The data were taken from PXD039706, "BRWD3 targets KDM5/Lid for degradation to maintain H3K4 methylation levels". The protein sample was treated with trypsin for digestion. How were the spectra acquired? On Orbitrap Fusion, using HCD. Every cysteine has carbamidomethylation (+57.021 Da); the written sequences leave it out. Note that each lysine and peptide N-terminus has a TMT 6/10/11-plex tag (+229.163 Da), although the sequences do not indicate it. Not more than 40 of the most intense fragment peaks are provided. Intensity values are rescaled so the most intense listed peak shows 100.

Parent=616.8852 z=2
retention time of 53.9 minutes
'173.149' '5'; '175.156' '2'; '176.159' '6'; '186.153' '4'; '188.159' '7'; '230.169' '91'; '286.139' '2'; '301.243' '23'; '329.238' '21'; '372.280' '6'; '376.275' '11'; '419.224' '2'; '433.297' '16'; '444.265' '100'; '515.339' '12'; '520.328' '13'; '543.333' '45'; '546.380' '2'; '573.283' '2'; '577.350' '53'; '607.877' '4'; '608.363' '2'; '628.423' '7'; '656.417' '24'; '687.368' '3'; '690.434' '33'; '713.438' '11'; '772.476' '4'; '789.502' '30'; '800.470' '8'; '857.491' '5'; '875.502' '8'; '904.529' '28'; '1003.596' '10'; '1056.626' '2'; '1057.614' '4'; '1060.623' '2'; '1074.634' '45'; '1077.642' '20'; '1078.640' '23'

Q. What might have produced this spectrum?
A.
  VDVIGSGK (prob. 99%)

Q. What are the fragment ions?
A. 376.275 y1+ +K, 433.297 y2+ +G, 520.328 y3+ +S, 577.350 y4+ +G, 690.434 y5+ +I, 789.502 y6+ +V, 904.529 y7+ +D, 329.238 b1+ +V, 444.265 b2+ +D, 543.333 b3+ +V, 656.417 b4+ +I, 713.438 b5+ +G, 800.470 b6+ +S, 857.491 b7+ +G, 772.476 y6-NH3+, 301.243 a1+, 515.339 a3+, 628.423 a4+, 607.877 p-H2O++, 230.169 tag ion